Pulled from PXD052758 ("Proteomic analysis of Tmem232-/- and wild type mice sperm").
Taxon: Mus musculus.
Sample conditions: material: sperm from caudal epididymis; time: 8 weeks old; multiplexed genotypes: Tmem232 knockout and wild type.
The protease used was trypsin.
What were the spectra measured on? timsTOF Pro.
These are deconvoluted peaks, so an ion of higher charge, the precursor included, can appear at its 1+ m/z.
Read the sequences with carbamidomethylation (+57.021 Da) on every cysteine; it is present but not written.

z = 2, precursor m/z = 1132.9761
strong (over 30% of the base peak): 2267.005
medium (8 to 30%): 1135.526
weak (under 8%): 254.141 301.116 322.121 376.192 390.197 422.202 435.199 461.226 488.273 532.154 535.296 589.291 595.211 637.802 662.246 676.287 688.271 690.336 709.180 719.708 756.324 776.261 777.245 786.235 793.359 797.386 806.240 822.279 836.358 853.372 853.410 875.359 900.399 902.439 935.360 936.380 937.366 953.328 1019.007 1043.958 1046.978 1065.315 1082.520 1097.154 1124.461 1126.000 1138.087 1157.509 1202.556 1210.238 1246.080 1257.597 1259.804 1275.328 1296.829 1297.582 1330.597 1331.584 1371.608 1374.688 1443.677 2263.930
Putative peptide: CSGCDELIFSNEYTQAENK
Match confidence: probable, 90%
Mods: only the fixed ones
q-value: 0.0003
Protein's organism: Mus musculus
Observed mass: 2263.938 Da
Residues whose order the peaks leave open: C1-E6, F9-E12, Q15-A16, E17-K19
Peaks accounted for:
390.197,y(3)
589.291,y(5)
690.336,y(6)
853.410,y(7)
1330.597,y(11)
1443.677,y(12)
709.180,b(6)
822.279,b(7)
935.360,b(8)
1043.958,y(18)-H2O 2+
1124.461,parent-NH3 2+